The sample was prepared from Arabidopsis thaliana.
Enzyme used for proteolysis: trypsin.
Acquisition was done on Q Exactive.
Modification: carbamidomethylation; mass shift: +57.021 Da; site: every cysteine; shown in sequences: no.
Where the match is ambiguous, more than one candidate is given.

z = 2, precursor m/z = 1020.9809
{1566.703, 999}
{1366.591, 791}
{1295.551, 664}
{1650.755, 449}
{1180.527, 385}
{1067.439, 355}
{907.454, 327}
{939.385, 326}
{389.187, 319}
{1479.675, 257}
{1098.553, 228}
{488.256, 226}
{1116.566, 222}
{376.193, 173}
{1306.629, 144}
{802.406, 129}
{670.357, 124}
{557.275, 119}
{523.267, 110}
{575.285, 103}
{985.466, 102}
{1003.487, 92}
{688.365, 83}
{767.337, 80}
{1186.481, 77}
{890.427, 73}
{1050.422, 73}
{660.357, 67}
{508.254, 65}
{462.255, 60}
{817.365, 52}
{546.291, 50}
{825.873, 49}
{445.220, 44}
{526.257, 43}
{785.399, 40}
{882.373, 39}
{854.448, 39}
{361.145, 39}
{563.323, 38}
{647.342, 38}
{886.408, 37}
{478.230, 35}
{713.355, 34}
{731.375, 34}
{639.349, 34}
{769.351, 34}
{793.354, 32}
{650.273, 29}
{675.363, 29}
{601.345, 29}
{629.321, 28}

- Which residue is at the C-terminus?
  Arginine (R)

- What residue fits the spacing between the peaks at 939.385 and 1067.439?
  It works out to 128.054, which fits glutamine (Q) (residue mass 128.059).

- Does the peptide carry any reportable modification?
  Nope.

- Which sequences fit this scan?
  {"VFEVSLADLQGDEDNAYR": "99%"}

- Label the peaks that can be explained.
  b3 376.193; y4 523.267; b6 675.363; y6 767.337; y7 882.373; y8 939.385; y9-NH3 1050.422; y9 1067.439; y10 1180.527; y11 1295.551; y12 1366.591; y13 1479.675; y14 1566.703

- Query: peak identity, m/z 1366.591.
  At m/z 1366.591: y12, corresponding to the last 12 residues (ADLQGDEDNAYR), charge 1+.